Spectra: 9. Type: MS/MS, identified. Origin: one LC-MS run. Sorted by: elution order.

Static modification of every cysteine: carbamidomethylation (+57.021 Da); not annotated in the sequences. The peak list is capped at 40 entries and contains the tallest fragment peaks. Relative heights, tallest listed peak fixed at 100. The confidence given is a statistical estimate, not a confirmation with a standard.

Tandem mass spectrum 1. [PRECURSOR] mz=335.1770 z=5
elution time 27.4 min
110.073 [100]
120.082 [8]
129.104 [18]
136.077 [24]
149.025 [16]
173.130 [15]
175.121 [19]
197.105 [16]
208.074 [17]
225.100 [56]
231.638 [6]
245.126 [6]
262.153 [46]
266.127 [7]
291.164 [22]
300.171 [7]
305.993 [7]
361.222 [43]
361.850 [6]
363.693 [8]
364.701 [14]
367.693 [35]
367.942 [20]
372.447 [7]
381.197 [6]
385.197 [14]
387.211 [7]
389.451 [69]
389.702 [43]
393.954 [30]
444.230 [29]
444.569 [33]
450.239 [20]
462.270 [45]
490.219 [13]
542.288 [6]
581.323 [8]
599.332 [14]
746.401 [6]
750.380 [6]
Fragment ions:
* 175.12 = y1 +R
* 262.15 = y2 +S
* 361.22 = y3 +V
* 462.27 = y4 +T
* 231.64 = y4++
* 599.33 = y5 +H
* 300.17 = y5++
* 746.40 = y6 +F
* 542.29 = y9++ +SHL
* 450.24 = y11+++ +HQ
* 197.11 = b5+++
* 245.13 = y2-NH3
* 581.32 = y5-H2O
* 291.16 = y5-H2O++
* 364.70 = y6-H2O++
* 225.10 = int SH
* 266.13 = int HQ
* 490.22 = int SHHQ
* 110.07 = imm H
* 120.08 = imm F
Peptide call: VSHHQSHLFHTVSR - confident
Modifications: none
Protein: Carbohydrate sulfotransferase 9 (CHST9, Q7L1S5)

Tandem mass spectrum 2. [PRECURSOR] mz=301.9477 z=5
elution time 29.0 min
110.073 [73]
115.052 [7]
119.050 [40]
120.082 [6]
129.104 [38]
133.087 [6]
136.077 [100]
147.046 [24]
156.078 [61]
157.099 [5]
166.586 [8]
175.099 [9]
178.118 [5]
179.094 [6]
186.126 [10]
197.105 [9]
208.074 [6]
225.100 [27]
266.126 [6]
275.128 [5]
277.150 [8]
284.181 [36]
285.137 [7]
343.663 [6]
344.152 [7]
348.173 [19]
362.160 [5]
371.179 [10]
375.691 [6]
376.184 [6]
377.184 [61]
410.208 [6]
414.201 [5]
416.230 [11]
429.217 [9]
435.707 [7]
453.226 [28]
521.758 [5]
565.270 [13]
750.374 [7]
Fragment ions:
* 156.08 = y1 +H
* 416.23 = y3 +LF
* 277.15 = y4++ +H
* 453.23 = y7++ +HQS
* 521.76 = y8++ +H
* 348.17 = y8+++
* 565.27 = y9++ +S
* 410.21 = y10+++ +V
* 429.22 = y11+++ +G
* 377.18 = b4
* 285.14 = y2-H2O
* 750.37 = y6-H2O
* 375.69 = y6-H2O++
* 376.18 = y6-NH3++
* 115.05 = int GG
* 129.10 = int GV-CO
* 157.10 = int GV
* 197.11 = int SH-CO
* 225.10 = int SH
* 266.13 = int HQ
* 275.13 = int HH
* 344.15 = int SHH-H2O
* 362.16 = int SHH
* 110.07 = imm H
* 120.08 = imm F
* 136.08 = imm Y
Peptide call: YGGVSHHQSHLFH - confident
Modifications: none
Protein: Carbohydrate sulfotransferase 9 (CHST9, Q7L1S5)

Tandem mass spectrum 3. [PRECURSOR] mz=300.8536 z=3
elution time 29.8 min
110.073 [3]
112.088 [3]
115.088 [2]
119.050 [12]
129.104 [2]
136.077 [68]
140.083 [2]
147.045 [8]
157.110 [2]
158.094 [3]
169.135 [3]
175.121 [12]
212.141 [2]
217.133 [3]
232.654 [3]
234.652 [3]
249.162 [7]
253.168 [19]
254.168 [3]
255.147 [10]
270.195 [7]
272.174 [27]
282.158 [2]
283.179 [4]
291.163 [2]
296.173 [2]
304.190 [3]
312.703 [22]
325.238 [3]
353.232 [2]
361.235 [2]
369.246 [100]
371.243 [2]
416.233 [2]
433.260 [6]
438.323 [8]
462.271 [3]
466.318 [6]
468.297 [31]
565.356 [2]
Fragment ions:
* 175.12 = y1 +R
* 272.17 = y2 +P
* 371.24 = y3 +V
* 468.30 = y4 +P
* 234.65 = y4++
* 312.70 = y5++ +R
* 369.25 = y6++ +L
* 433.26 = b3 +YLR
* 217.13 = b3++
* 157.11 = y1-H2O
* 158.09 = y1-NH3
* 255.15 = y2-NH3
* 353.23 = y3-H2O
* 304.19 = y5-NH3++
* 416.23 = b3-NH3
* 249.16 = a2
* 270.20 = int LR
* 466.32 = int LRPV
* 112.09 = imm R-NH3
* 136.08 = imm Y
Peptide call: YLRPVPR - confident
Modifications: none

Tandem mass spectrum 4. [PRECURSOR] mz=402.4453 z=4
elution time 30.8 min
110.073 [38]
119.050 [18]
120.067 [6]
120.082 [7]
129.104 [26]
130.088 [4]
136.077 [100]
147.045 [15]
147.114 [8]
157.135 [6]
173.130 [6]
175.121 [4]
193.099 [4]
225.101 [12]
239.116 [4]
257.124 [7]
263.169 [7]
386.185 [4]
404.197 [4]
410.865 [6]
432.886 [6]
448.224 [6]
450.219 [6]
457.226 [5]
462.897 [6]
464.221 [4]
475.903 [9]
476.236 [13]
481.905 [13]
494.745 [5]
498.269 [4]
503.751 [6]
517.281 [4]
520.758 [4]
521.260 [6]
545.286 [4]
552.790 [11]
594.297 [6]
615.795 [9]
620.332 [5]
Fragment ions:
* 120.07 = y1 +T
* 257.12 = y2 +H
* 404.20 = y3 +F
* 517.28 = y4 +L
* 503.75 = y8++
* 615.80 = y10++ +SH
* 410.87 = y10+++
* 462.90 = y12+++ +GV
* 481.91 = y13+++ +G
* 464.22 = b5
* 239.12 = y2-H2O
* 386.19 = y3-H2O
* 494.75 = y8-H2O++
* 193.10 = a2
* 225.10 = int SH
* 110.07 = imm H
* 120.08 = imm F
* 136.08 = imm Y
Peptide call: YGGVSHHQSHLFHT - confident
Modifications: none
Protein: Carbohydrate sulfotransferase 9 (CHST9, Q7L1S5)

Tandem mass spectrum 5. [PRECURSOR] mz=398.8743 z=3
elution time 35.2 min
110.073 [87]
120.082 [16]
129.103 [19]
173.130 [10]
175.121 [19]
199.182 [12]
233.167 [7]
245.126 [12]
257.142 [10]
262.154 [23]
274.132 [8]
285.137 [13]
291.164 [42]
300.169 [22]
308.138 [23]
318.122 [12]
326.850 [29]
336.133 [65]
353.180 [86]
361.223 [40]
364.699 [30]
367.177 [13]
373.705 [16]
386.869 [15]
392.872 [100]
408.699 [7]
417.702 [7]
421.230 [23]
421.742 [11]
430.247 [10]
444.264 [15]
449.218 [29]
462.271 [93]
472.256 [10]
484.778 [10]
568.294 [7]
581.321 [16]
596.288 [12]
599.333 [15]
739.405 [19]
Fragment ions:
* 175.12 = y1 +R
* 262.15 = y2 +S
* 361.22 = y3 +V
* 462.27 = y4 +T
* 599.33 = y5 +H
* 300.17 = y5++
* 373.71 = y6++ +F
* 430.25 = y7++ +L
* 336.13 = b3 +(pyro)-QSH
* 449.22 = b4 +L
* 596.29 = b5 +F
* 367.18 = b6++ +H
* 417.70 = b7++ +T
* 245.13 = y2-NH3
* 444.26 = y4-H2O
* 581.32 = y5-H2O
* 291.16 = y5-H2O++
* 364.70 = y6-H2O++
* 318.12 = b3-H2O
* 408.70 = b7-H2O++
* 308.14 = a3
* 568.29 = a5
* 392.87 = prec-H2O+++
* 257.14 = int FH-CO
* 285.14 = int FH
* 110.07 = imm H
* 120.08 = imm F
Peptide call: (pyro)-QSHLFHTVSR - confident
Modifications: cyclisation to pyroglutamate on the N-terminus
Protein: Carbohydrate sulfotransferase 9 (CHST9, Q7L1S5)

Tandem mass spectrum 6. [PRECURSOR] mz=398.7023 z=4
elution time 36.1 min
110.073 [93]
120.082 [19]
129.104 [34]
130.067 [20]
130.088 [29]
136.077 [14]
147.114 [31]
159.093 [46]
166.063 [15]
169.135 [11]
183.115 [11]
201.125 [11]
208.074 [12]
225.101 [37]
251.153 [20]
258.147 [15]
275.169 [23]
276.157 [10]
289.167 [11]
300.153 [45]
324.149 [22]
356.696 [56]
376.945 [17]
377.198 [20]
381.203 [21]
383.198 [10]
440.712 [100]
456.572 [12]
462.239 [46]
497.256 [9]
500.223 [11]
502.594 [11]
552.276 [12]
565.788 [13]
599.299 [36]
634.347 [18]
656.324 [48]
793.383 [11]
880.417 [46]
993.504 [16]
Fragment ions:
* 147.11 = y1 +K
* 276.16 = y2 +E
* 462.24 = y3 +W
* 599.30 = y4 +H
* 300.15 = y4++
* 356.70 = y5++ +I
* 456.57 = y11+++
* 376.95 = y12++++ +H
* 225.10 = b2 +SH
* 381.20 = b3 +R
* 289.17 = b5++ +PV
* 634.35 = b6 +G
* 383.20 = b7++ +M
* 880.42 = b8 +D
* 440.71 = b8++
* 993.50 = b9 +I
* 497.26 = b9++
* 565.79 = b10++ +H
* 129.10 = y1-H2O
* 130.09 = y1-NH3
* 258.15 = y2-H2O
* 251.15 = int IH
* 324.15 = int HW
* 500.22 = int PVGMD
* 110.07 = imm H
* 159.09 = imm W
* 377.20 = y12++++ isotope
Peptide call: SHRPVGMDIHWEK - confident
Modifications: none
Protein: Carbohydrate sulfotransferase 9 (CHST9, Q7L1S5)

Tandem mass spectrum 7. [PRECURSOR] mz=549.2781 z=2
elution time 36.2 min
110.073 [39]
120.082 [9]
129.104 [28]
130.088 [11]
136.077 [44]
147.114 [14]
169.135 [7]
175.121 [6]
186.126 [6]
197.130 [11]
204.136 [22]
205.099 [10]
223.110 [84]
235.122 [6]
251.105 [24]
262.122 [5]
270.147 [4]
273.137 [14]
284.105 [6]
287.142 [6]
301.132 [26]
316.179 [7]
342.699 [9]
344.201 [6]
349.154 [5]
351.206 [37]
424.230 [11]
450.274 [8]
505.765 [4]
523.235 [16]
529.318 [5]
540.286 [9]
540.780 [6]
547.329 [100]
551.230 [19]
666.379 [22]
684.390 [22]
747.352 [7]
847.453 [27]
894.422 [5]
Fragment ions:
* 147.11 = y1 +K
* 204.14 = y2 +G
* 351.21 = y3 +F
* 450.27 = y4 +V
* 547.33 = y5 +P
* 684.39 = y6 +H
* 342.70 = y6++
* 847.45 = y7 +Y
* 424.23 = y7++
* 505.77 = y8++ +Y
* 251.11 = b2 +SY
* 551.23 = b4 +YH
* 747.35 = b6 +PV
* 894.42 = b7 +F
* 129.10 = y1-H2O
* 130.09 = y1-NH3
* 186.13 = y2-H2O
* 223.11 = a2
* 523.24 = a4
* 169.14 = int PV-CO
* 197.13 = int PV
* 205.10 = int FG
* 235.12 = int HP
* 273.14 = int YH-CO
* 301.13 = int YH
* 344.20 = int PVF
* 110.07 = imm H
* 120.08 = imm F
* 136.08 = imm Y
Peptide call: SYYHPVFGK - confident
Modifications: none

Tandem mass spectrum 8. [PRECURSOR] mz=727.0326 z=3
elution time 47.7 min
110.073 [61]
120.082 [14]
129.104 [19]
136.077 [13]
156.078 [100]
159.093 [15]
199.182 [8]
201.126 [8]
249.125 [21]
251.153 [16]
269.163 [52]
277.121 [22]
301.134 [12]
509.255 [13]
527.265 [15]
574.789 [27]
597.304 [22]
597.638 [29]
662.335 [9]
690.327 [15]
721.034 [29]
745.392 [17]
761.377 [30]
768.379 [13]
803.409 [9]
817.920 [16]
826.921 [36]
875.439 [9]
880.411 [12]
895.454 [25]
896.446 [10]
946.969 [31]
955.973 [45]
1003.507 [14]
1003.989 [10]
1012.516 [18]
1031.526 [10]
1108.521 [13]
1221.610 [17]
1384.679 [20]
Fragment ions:
* 156.08 = y1 +H
* 269.16 = y2 +I
* 768.38 = y7
* 574.79 = y10++ +SHR
* 745.39 = y13++ +LLD
* 826.92 = y14++ +Y
* 895.45 = y15++ +H
* 597.30 = y15+++
* 277.12 = b2 +EF
* 527.27 = b4 +IH
* 690.33 = b5 +Y
* 803.41 = b6 +L
* 1031.53 = b8 +LD
* 955.97 = b16++
* 1012.52 = b17++ +I
* 251.15 = y2-H2O
* 817.92 = y14-H2O++
* 509.26 = b4-H2O
* 946.97 = b16-H2O++
* 1003.51 = b17-H2O++
* 249.13 = a2
* 662.34 = a5
* 721.03 = prec-H2O+++
* 301.13 = int HY
* 110.07 = imm H
* 120.08 = imm F
* 136.08 = imm Y
* 597.64 = y15+++ isotope
Peptide call: EFIHYLLDSHRPVGMDIH - confident
Modifications: none
Protein: Carbohydrate sulfotransferase 9 (CHST9, Q7L1S5)

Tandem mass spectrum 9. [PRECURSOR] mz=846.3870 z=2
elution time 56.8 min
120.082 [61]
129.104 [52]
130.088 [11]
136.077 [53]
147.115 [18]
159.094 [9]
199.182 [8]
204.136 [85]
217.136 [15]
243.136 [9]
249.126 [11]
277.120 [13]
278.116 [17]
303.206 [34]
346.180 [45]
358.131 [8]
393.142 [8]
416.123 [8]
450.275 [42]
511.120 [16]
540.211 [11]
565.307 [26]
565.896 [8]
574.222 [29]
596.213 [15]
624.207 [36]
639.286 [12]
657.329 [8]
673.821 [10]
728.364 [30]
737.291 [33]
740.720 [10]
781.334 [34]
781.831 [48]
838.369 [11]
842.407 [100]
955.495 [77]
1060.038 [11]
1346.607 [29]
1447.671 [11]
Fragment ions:
* 147.12 = y1 +K
* 204.14 = y2 +G
* 303.21 = y3 +V
* 450.28 = y4 +F
* 565.31 = y5 +D
* 728.36 = y6 +Y
* 842.41 = y7 +N
* 955.50 = y8 +I
* 624.21 = b4
* 737.29 = b5 +L
* 129.10 = y1-H2O
* 130.09 = y1-NH3
* 278.12 = int NY
* 393.14 = int NYD
* 540.21 = int NYDF
* 120.08 = imm F
* 136.08 = imm Y
Peptide call: (carb)-CYPCLINYDFVGK - confident
Modifications: carbamylation on the N-terminus
Protein: Carbohydrate sulfotransferase 9 (CHST9, Q7L1S5)

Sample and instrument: Sample: Homo sapiens. Fragmentation mode: HCD.